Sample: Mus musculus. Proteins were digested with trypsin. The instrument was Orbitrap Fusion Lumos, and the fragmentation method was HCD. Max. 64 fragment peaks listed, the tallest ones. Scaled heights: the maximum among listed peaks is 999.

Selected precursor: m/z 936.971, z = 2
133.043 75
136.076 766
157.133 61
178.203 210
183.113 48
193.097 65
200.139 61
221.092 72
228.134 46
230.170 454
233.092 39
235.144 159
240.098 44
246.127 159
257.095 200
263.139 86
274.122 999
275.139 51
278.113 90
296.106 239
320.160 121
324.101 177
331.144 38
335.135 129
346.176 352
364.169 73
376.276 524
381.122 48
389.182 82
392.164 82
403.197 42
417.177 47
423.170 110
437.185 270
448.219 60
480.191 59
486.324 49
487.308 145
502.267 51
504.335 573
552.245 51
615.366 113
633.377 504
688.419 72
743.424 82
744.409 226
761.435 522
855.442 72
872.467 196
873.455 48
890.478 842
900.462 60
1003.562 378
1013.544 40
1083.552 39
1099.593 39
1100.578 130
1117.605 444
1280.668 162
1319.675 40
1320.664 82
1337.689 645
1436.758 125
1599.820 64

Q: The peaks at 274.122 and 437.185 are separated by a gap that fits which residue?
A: The spacing comes out at 163.063. That corresponds to tyrosine (Y), residue mass 163.063.

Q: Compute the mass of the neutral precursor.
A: Result 1871.927 Da; calc: (m/z − 1.00728) × 2.

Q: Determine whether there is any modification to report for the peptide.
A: Yes: carbamidomethylation on C2 and a TMT 6/10/11-plex tag on K13.

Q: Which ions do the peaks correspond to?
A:
y1	376.276
y2	504.335
y3	633.377
y4	761.435
y5	890.478
y6	1003.562
y7	1117.605
y8	1280.668
y9	1337.689
y10	1436.758
y11	1599.820
b2	274.122
b3	437.185
y2-H2O	486.324
y2-NH3	487.308
y3-H2O	615.366
y4-H2O	743.424
y4-NH3	744.409
y5-H2O	872.467
y5-NH3	873.455
y7-H2O	1099.593
y7-NH3	1100.578
y9-H2O	1319.675
y9-NH3	1320.664
a2	246.127
internal GY-CO	193.097
internal NI-CO	200.139
internal GY	221.092
internal NI	228.134
internal YV-CO	235.144
internal YV	263.139
internal YN	278.113
internal C(+57.02)Y-CO	296.106
internal YVG	320.160
internal C(+57.02)Y	324.101
internal GYN	335.135
internal C(+57.02)YV	423.170
internal GYNI	448.219
internal C(+57.02)YVG	480.191
C(cam) immonium	133.043
Y immonium	136.076
intact tag	230.170

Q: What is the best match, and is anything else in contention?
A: LC(+57.02)YVGYNIEQEQK(+229.16) (confidence 0.99)

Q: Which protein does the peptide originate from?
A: Actin-related protein 2 (Actr2, P61161), residues 220 to 232 (other genes whose proteins hold it: 1).

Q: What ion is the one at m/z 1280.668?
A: For m/z 1280.668, the assignment is y8: the last 8 residues (YNIEQEQK), charge 1+.